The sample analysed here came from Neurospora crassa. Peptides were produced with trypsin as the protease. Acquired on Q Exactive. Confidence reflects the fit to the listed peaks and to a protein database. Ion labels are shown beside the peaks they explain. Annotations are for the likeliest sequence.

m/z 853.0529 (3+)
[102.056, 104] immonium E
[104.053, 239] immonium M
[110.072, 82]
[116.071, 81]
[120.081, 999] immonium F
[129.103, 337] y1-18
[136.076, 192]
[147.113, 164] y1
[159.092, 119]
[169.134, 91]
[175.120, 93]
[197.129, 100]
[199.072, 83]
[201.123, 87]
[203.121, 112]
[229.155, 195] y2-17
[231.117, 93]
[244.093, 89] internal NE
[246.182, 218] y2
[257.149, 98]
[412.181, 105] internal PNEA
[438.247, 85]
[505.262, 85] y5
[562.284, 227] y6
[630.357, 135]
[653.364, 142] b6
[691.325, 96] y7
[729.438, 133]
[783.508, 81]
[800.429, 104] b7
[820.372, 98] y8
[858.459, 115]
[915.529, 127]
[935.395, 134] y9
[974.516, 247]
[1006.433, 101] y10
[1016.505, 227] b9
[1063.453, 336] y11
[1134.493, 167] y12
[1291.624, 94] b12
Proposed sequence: KPNEAIFSEFAGMAGADEEGSGDVK with an M+1 precursor, highly likely
Mods: none | Chemical formula: C109H166N28O41S | Calculated monoisotopic mass: 2555.1486 Da | Observed mass: 2556.137 Da (M+1 peak) | Order not shown by the fragments: K1-I6, S8-E9, F10-G12, S21-D23